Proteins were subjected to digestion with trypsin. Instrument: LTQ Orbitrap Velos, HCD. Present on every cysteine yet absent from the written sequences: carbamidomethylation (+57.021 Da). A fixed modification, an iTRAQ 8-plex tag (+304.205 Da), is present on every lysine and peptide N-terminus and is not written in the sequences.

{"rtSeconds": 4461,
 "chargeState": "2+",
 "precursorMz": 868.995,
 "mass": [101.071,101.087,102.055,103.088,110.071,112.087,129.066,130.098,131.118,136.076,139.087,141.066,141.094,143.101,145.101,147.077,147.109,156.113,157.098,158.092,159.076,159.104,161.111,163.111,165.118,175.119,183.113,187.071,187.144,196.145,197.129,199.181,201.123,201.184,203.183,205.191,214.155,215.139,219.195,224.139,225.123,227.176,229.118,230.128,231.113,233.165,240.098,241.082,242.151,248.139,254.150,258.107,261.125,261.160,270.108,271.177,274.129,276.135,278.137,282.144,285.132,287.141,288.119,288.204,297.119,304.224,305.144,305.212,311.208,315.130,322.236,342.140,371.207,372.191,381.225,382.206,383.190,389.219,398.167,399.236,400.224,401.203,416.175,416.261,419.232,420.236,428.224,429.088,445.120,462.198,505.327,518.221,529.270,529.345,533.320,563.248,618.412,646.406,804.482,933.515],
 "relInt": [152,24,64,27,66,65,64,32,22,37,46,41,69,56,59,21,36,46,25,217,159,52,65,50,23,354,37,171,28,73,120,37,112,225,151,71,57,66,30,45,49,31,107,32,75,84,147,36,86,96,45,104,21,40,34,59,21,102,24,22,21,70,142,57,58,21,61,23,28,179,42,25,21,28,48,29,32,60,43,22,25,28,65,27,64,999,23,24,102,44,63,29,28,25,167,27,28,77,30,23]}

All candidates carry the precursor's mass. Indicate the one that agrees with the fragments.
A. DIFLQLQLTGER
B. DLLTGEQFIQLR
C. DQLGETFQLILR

DLLTGEQFIQLR (B).

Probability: 0.99
Interpreted peaks:
ion	m/z
y(1)	175.119
y(2)	288.204
y(3)	416.261
y(4)	529.345
b(1)	420.236
b(2)	533.320
b(3)	646.406
b(5)	804.482
b(6)	933.515
y(1)-NH3	158.092
y(2)-NH3	271.177
y(3)-NH3	399.236
a(2)	505.327
a(3)	618.412
TGE-H2O internal	270.108
TGE internal	288.119
GEQ-H2O internal	297.119
GEQ internal	315.130
QFI internal	389.219
LTGE internal	401.203
TGEQ internal	416.175
GEQF internal	462.198
imm(Q)	101.071
imm(E)	102.055
imm(R-NH3)	112.087
cleaved tag	305.212